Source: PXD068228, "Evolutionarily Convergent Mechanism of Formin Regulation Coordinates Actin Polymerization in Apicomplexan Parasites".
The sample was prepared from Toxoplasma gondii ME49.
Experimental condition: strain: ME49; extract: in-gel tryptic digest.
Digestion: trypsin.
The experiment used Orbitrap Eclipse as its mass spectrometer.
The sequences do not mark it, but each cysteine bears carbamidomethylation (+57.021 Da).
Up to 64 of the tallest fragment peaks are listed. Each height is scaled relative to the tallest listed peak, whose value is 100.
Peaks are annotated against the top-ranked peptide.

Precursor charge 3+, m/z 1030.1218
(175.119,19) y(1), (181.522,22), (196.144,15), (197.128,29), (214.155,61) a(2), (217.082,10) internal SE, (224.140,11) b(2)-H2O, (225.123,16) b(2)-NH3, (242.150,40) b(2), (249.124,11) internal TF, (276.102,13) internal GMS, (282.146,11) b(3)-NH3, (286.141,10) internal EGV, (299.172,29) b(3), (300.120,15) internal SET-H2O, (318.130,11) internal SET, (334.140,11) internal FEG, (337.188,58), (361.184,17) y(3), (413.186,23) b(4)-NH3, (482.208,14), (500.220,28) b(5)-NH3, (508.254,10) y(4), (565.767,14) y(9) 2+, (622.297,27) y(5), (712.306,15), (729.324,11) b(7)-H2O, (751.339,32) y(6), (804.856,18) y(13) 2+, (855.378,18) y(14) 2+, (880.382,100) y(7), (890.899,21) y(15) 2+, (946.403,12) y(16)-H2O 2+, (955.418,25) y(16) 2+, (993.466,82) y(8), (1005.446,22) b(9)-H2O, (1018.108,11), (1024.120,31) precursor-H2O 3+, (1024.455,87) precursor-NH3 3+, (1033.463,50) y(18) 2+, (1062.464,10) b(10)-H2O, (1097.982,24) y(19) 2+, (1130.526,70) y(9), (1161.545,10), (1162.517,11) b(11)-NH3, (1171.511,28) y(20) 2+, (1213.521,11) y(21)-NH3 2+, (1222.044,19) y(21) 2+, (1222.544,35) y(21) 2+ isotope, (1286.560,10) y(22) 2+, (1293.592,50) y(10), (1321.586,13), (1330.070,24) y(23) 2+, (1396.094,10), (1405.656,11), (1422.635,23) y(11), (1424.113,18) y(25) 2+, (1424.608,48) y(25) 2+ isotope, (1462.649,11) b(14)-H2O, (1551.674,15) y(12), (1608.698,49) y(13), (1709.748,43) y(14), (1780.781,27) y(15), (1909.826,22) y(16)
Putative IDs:
#1 QLGMSETFEGVEATGEEYHIEENFGER	confident, 99%
Formula: C132H194N34O50S | Calculated mass: 3087.3404 Da | Error: +1.0 ppm | Bonds covered: 23 of 26 | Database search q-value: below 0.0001 | From protein: Ribosomal protein RPL5 (RPL5, A0A125YYH8) | Residues: 112-138 | Observed mass: 3087.344 Da